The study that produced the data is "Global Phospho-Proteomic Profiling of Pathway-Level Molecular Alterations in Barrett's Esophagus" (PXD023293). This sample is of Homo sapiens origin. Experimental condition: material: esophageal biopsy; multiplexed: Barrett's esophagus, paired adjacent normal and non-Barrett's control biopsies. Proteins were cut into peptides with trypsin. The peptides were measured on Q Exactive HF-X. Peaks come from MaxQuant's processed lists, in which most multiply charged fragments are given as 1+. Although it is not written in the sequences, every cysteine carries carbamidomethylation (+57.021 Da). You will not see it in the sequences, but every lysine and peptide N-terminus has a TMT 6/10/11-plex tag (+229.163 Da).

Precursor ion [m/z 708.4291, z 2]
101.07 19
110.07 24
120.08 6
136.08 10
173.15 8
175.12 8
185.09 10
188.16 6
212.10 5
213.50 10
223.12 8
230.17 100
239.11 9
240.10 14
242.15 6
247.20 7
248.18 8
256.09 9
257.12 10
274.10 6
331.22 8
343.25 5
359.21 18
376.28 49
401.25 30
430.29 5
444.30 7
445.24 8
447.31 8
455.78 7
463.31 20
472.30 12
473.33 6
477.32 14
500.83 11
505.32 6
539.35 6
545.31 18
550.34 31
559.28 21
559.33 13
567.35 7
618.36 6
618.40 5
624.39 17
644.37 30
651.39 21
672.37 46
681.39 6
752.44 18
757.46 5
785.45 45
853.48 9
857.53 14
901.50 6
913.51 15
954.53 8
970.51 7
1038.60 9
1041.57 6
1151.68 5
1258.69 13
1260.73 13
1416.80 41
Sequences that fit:
1. ELSPAALEK (fairly confident, 90%)
PTMs: only the fixed ones
Calculated monoisotopic mass: 1414.8437 Da
Precursor error: -0.1 ppm
Matched intensity: 25%
From protein: Surfeit locus protein 6 (SURF6, O75683)
Protein positions: 136-144
Organism: Homo sapiens
Observed mass: 1414.844 Da
Residues whose order the peaks leave open: P4-A6
Fragment ions: cleaved tag = 230.17; y1 = 376.28; b1 = 359.21; y6 = 857.53; b3 = 559.33; b2 = 472.30; a1 = 331.22; a2 = 444.30; y2 = 505.32; y3 = 618.40